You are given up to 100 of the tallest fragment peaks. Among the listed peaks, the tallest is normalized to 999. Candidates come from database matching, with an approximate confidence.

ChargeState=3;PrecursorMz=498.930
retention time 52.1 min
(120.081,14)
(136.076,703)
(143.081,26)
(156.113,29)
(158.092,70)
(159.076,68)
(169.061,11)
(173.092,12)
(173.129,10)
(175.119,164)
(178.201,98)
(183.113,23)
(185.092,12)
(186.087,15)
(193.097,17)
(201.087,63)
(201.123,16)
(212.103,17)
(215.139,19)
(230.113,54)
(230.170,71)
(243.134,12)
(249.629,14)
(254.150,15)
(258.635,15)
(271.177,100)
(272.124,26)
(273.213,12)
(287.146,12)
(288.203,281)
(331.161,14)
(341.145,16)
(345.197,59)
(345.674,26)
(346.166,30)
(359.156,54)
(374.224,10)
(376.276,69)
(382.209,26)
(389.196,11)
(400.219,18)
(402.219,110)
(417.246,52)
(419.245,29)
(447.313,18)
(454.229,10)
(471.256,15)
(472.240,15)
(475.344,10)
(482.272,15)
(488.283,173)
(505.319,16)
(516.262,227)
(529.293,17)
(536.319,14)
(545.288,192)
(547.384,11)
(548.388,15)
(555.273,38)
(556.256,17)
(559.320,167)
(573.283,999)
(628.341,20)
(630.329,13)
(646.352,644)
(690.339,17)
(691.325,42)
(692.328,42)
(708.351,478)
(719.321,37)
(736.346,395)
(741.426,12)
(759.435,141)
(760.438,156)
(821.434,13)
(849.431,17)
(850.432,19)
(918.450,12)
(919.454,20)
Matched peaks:
  175.119 y1+ +R
  288.203 y2+ +L
  417.246 y3+ +E
  488.283 y4+ +A
  559.320 y5+ +A
  646.352 y6+ +S
  759.435 y7+ +I
  345.197 b1+ +(tmt)-D
  402.219 b2+ +G
  516.262 b3+ +N
  573.283 b4+ +G
  736.346 b5+ +Y
  849.431 b6+ +I
  158.092 y1-NH3+
  271.177 y2-NH3+
  400.219 y3-NH3+
  471.256 y4-NH3+
  628.341 y6-H2O+
  741.426 y7-H2O+
  555.273 b4-H2O+
  556.256 b4-NH3+
  719.321 b5-NH3+
  918.450 b7-H2O+
  374.224 a2+
  545.288 a4+
  708.351 a5+
  821.434 a6+
  143.081 internal-AA
  159.076 internal-SA
  173.092 internal-AE-CO
  173.129 internal-IS-CO
  183.113 internal-IS-H2O
  201.087 internal-AE
  201.123 internal-IS
  212.103 internal-SAA-H2O
  215.139 internal-EL-CO
  230.113 internal-SAA
  243.134 internal-EL
  272.124 internal-AAE
  359.156 internal-SAAE
  136.076 immonium Y
  230.170 cleaved tag
Possible sequences:
1. (tmt)-DGNGYISAAELR, firm
Modifications: a TMT 6/10/11-plex tag on the N-terminus
Molecular formula: C61[13C]4H104N17[15N]O22
Calculated mass: 1493.7677 Da
Backbone bonds with an ion: 11 of 11
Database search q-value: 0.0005
Residues whose order the peaks leave open: none

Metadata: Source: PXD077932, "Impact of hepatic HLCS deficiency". The biological material was derived from Mus musculus. Sample details: run type: fraction series; material: liver; genotype: Hlcs floxed; time: 24 h fasted; tmt mix: eGFP-injected control and iCre-injected Hlcs liver knockout; fraction: 22. Proteins were cut into peptides with trypsin. Precursors were fragmented using HCD; instrument: Orbitrap Fusion Lumos.